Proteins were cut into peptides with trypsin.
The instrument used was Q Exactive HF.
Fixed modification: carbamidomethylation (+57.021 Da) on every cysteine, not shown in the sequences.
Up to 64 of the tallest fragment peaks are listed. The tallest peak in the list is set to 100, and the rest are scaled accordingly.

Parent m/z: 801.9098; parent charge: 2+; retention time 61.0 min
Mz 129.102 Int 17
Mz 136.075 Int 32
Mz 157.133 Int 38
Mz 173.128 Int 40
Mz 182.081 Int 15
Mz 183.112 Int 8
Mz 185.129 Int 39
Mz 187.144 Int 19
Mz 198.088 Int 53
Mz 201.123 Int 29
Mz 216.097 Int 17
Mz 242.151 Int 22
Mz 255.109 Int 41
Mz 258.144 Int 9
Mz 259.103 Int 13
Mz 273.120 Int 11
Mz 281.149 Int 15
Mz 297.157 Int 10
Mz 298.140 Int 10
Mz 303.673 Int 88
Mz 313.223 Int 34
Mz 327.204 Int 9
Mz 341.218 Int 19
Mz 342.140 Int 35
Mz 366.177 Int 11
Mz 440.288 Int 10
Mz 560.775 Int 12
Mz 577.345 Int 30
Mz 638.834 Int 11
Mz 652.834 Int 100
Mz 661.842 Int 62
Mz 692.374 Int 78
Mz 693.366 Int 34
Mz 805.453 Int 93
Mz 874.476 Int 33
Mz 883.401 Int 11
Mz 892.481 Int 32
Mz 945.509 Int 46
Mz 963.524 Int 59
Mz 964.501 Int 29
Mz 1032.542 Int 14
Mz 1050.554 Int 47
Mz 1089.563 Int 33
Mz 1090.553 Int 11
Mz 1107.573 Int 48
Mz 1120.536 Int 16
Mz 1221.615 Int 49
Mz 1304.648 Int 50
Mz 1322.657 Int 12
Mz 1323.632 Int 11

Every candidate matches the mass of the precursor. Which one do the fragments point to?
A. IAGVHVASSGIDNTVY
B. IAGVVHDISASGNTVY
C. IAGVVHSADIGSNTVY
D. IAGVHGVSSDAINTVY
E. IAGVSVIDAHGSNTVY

The answer is B, IAGVVHDISASGNTVY. Match counts for b and y ions: 10 for A, 16 for B, 12 for C, 9 for D and 10 for E.

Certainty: 0.99
Peak labels: 136.075 [imm(Y)], 157.133 [a(2)], 173.128 [int. IS-CO], 182.081 [y(1)], 183.112 [int. IS-H2O], 185.129 [b(2)], 198.088 [int. NT-H2O], 201.123 [int. IS], 216.097 [int. NT], 242.151 [b(3)], 255.109 [int. GNT-H2O], 259.103 [int. SGN], 273.120 [int. GNT], 281.149 [y(2)], 313.223 [a(4)], 327.204 [int. AGVV], 341.218 [b(4)], 366.177 [int. HDI], 440.288 [b(5)], 577.345 [b(6)], 652.834 [b(14)-H2O++], 661.842 [b(14)++], 692.374 [b(7)], 805.453 [b(8)], 874.476 [b(9)-H2O], 892.481 [b(9)], 945.509 [b(10)-H2O], 963.524 [b(10)], 1032.542 [b(11)-H2O], 1050.554 [b(11)], 1089.563 [b(12)-H2O], 1107.573 [b(12)], 1221.615 [b(13)], 1304.648 [b(14)-H2O], 1322.657 [b(14)]